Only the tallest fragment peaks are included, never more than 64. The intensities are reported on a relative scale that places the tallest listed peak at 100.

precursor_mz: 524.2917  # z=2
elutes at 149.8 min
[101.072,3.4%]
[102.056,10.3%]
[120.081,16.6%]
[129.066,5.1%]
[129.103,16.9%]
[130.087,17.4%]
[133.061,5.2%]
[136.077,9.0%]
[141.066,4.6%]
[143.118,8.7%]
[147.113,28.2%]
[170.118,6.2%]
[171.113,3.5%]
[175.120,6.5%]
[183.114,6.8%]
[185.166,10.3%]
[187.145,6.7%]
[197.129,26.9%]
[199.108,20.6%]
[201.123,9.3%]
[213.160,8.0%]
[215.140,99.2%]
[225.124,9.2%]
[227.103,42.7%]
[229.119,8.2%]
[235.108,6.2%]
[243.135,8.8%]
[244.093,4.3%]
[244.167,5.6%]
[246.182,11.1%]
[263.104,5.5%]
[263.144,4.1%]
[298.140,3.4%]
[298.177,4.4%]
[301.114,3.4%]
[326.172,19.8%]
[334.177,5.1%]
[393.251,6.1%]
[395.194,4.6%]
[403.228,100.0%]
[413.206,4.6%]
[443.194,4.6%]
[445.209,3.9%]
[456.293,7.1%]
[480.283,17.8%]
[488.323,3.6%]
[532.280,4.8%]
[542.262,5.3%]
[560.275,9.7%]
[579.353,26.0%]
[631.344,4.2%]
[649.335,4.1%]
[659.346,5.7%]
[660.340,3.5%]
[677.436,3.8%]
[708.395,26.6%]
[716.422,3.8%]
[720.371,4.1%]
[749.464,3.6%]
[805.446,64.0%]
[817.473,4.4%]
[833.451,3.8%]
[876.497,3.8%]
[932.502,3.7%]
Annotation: a1 102.056 | Imm-F 120.081 | y1-H2O 129.103 | y1-NH3 130.087 | y1 147.113 | internal PQ[+0.9840]-CO 199.108 | internal Q[+0.9840]V-CO 201.123 | a2 215.140 | b2-H2O 225.124 | internal PQ[+0.9840] 227.103 | internal Q[+0.9840]V 229.119 | internal SF 235.108 | b2 243.135 | y2 246.182 | internal PQ[+0.9840]V 326.172 | internal VSF 334.177 | y3 393.251 | y7++ 403.228 | internal PQ[+0.9840]VS 413.206 | y4 480.283 | internal PQ[+0.9840]VSF 560.275 | y5 579.353 | internal PQ[+0.9840]VSFV 659.346 | y6 708.395 | y7 805.446
Top hit: ELPQ[+0.9840]VSFVK
How sure: 0.99
Chemical formula: C49H78N10O15
Calculated mass: 1046.5648 Da
Mass error: +3.8 ppm
Matched intensity: 73%
Protein match: Glutaredoxin-3 (GLRX3, O76003)
Location: 59-67
Observed mass: 1046.569 Da
Stretches of unproven order: E1-L2

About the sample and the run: Sample source (organism): Homo sapiens. Experimental condition: material: cells; extract: HLA class I bound peptides (immunoprecipitation); fraction: SCX fraction 1. Fragmented by HCD.